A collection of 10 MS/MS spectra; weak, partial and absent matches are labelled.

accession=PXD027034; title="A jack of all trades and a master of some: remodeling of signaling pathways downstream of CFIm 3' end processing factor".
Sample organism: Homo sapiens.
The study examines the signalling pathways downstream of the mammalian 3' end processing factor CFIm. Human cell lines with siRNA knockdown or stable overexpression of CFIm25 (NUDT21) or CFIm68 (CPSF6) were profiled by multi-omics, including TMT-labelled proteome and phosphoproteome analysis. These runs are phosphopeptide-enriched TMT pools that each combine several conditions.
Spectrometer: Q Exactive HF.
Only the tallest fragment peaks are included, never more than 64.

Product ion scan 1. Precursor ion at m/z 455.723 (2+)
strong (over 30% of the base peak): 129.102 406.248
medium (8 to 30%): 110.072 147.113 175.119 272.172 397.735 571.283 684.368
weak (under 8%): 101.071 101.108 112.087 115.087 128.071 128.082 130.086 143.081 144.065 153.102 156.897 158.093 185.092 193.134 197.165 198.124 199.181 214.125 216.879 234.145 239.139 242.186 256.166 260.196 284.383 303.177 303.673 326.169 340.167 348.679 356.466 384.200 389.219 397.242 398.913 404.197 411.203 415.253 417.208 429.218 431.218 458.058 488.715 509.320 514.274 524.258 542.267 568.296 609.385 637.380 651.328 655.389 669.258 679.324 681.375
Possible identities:
  KITES[Phospho]PR 70%
  KIT[Phospho]ESPR 30%
Precursor neutral mass: 909.431 Da
Matched peaks under the best match:
101.11  a1
112.09  R-NH3 immonium
158.09  y1-NH3
175.12  y1
242.19  b2
272.17  y2
571.28  y5-H3PO4
669.26  y5
684.37  y6-H3PO4

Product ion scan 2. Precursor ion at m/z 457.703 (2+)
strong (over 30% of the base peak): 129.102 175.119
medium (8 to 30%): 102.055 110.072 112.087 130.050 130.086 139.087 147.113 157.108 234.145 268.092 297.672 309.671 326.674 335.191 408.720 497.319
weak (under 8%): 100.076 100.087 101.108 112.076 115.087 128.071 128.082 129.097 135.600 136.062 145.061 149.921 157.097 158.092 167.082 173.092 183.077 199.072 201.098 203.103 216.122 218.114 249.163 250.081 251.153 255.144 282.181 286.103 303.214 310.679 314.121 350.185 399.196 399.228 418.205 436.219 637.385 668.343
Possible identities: unassigned
Precursor neutral mass: 913.391 Da

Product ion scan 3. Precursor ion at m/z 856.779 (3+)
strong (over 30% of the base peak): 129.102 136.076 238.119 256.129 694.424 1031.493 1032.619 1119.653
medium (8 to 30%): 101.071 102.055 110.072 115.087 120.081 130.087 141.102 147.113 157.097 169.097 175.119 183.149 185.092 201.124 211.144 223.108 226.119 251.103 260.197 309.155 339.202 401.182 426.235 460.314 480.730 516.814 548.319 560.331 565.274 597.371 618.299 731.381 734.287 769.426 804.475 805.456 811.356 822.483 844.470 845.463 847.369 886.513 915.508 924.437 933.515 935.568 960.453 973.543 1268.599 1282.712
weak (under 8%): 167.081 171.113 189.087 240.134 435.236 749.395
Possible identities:
  TSS[Phospho]IHQLIAPASYSPIQPHSLIK 85%
  TS[Phospho]SIHQLIAPASYSPIQPHSLIK 10%
Matched intensity: 83%; Precursor neutral mass: 2567.315 Da; Stretches of unproven order: T1-S2, S3-Q6, P10-S12, S20-L21
Matched peaks under the best match:
101.07  Q immonium
110.07  H immonium
129.10  y1-H2O
130.09  y1-NH3
136.08  Y immonium
141.10  internal AP-CO
147.11  y1
157.10  internal SP-CO
167.08  internal SP-H2O
169.10  internal AP
183.15  internal PI-CO
185.09  internal SP
189.09  b2
201.12  internal SL
211.14  internal PI
223.11  internal SY-CO
226.12  internal QP
238.12  internal PAS-H2O
240.13  internal APA
251.10  internal SY
256.13  internal PAS
260.20  y2
339.20  y6-NH3++
426.24  internal SPIQ
435.24  internal PHSL
460.31  y4
480.73  b8++
516.81  y9++
548.32  internal PHSLI
560.33  y10++
597.37  y5
694.42  y6
734.29  b6
749.40  b7-H3PO4
769.43  y14++
804.48  y7-H2O
805.46  y7-NH3
822.48  y7
847.37  b7
933.52  b9-H3PO4
935.57  y8
960.45  b8
973.54  y18-NH3++
1031.49  b9
1032.62  y9
1119.65  y10
1268.60  b12-H2O
1282.71  y11

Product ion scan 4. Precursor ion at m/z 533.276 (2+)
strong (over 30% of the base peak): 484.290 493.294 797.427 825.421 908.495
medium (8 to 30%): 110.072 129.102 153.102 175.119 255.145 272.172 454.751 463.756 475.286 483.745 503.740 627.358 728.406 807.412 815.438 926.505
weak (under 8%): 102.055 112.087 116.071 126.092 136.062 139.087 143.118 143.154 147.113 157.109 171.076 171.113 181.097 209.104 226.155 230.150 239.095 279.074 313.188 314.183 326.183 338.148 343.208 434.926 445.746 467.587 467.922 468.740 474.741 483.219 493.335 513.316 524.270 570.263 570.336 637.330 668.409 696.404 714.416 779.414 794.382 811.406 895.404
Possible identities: not identified
Precursor neutral mass: 1064.537 Da

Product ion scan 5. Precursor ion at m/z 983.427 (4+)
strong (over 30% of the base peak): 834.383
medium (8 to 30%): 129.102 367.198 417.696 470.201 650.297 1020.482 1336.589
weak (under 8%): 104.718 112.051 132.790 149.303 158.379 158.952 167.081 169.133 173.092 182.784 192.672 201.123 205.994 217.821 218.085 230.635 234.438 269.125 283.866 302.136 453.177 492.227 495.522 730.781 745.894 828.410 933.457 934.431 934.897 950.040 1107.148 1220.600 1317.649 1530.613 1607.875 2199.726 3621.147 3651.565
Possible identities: unknown
Precursor neutral mass: 3929.679 Da

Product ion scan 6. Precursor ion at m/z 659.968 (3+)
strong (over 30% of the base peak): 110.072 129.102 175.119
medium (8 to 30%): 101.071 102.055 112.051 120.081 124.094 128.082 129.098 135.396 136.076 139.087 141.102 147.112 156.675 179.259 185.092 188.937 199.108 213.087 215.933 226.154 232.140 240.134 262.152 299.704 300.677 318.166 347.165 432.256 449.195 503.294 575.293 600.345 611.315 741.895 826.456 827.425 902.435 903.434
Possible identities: no peptide assigned
Precursor neutral mass: 1976.882 Da

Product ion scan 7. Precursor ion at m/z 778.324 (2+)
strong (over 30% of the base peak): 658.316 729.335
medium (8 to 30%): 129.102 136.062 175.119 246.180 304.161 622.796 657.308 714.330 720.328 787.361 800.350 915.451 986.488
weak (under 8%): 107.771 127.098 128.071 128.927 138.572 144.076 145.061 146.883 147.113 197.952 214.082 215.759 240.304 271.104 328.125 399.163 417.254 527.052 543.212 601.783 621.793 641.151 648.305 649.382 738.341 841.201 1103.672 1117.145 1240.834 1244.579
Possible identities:
  SGS[Phospho]GGGSAKEPQEER 95%
Matched intensity: 63%; Precursor neutral mass: 1554.633 Da; Stretches of unproven order: S1-G2, G4-S7, P11-E13
Matched peaks:
145.06  b2
175.12  y1
214.08  b3-H3PO4
271.10  b4-H3PO4
304.16  y2
328.13  b5-H3PO4
543.21  b8-H3PO4
622.80  y12++
657.31  y13-H3PO4++
658.32  y5
729.34  parent-H3PO4++
787.36  y6
800.35  b10-H3PO4
915.45  y7
986.49  y8
1244.58  y12

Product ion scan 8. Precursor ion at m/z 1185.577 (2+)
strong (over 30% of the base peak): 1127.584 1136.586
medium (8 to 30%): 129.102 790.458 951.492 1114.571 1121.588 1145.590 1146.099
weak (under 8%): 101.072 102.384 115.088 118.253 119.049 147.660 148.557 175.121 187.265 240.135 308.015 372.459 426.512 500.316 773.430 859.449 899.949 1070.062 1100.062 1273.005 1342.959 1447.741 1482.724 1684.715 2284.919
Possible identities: no peptide assigned
Precursor neutral mass: 2369.139 Da

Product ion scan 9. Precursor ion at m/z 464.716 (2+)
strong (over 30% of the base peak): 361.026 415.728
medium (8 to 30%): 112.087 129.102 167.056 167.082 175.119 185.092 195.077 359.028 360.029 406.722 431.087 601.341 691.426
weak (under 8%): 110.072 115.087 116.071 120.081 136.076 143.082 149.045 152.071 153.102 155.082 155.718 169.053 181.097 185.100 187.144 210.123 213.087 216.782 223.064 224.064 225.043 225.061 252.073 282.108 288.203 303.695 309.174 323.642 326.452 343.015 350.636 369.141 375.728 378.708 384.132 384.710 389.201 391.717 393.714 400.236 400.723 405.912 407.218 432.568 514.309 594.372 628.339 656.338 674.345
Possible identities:
  RSTT[Phospho]DLR 55%
  RS[Phospho]TTDLR 30%
  RST[Phospho]TDLR 15%
Precursor neutral mass: 927.417 Da
Matched peaks under the best match:
112.09  R-NH3 immonium
175.12  y1
288.20  y2
369.14  b6-NH3++
415.73  parent-H3PO4++
656.34  b6-H3PO4
674.35  y6-H3PO4

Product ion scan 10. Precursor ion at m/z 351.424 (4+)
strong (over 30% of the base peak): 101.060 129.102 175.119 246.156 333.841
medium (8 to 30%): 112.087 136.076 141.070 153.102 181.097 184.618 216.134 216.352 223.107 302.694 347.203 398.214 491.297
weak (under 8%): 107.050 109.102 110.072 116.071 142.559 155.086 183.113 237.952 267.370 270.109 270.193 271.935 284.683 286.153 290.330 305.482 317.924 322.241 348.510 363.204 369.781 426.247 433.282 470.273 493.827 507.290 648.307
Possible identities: no confident match
Precursor neutral mass: 1401.667 Da